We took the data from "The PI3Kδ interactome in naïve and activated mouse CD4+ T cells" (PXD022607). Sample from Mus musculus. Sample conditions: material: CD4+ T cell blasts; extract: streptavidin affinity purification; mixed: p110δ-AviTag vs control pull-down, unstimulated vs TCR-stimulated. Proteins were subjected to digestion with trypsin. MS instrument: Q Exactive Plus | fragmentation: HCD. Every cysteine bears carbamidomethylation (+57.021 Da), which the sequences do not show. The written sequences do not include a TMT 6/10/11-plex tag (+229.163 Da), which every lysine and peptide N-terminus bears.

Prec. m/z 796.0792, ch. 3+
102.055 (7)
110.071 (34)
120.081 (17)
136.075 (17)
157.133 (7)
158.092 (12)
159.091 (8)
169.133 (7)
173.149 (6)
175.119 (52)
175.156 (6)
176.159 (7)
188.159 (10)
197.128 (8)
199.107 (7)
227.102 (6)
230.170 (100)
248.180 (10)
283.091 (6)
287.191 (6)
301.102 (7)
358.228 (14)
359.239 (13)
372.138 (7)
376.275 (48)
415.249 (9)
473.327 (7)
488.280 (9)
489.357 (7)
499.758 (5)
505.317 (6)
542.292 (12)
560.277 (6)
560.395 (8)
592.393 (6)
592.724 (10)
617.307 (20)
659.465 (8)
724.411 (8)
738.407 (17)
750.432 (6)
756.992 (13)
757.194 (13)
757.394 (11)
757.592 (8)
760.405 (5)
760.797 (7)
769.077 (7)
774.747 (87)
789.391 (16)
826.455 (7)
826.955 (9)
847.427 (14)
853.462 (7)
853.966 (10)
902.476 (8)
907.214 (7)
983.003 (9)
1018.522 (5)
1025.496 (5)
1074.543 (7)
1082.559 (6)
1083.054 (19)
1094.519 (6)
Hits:
- GQSDTAITKDM(ox)FEEALR, 99%
Chemical formula: C96[13C]8H170N24[15N]2O35S
Precursor error: -3.9 ppm
Protein: DNA replication licensing factor MCM4 (Mcm4, P49717)
Location: 828-844
Measured neutral mass: 2385.216 Da
Residues whose order the peaks leave open: S3-D4, T5-A6, T8-D10, M11-E13, A15-L16
Marked peaks: 175.119 y(1), 359.239 y(3), 488.280 y(4), 287.191 b(1), 415.249 b(2), 617.307 b(4), 789.391 b(6), 902.476 b(7), 738.407 b(10)++, 158.092 y(1)-NH3, 847.427 y(7)-CH4SO, 774.747 p-CH4SO+++, 102.055 E immonium, 120.081 F immonium, 230.170 intact tag